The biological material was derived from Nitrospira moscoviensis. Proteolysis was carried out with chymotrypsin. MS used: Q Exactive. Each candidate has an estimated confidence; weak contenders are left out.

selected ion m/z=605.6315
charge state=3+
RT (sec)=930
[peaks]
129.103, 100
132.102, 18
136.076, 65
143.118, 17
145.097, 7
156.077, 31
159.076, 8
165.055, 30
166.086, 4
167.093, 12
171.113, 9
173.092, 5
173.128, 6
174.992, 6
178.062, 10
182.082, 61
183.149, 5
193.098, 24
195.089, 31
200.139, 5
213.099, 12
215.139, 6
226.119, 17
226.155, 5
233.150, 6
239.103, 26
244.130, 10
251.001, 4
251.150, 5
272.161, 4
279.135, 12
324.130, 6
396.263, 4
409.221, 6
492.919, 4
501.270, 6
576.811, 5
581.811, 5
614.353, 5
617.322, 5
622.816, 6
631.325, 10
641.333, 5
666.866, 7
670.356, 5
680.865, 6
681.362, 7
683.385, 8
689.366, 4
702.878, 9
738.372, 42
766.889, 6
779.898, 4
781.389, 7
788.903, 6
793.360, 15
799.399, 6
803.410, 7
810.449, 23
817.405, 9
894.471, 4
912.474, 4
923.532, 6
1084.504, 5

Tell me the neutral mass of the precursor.
1813.873 Da, i.e. (m/z − 1.00728) × 3.

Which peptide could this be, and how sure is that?
GHETRPDGRAIAVDTGY [99%]

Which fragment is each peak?
ion	m/z
imm. Y	136.076
a2+	167.093
y1+	182.082
b2+	195.089
y2+	239.103
b3+	324.130
b12-NH3++	622.816
b12++	631.325
b13++	680.865
b13++ M+1	681.362
y7+	738.372
b15-H2O++	779.898
b15++	788.903
b7+	793.360
b16++	817.405

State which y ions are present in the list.
y1, y2 and y7.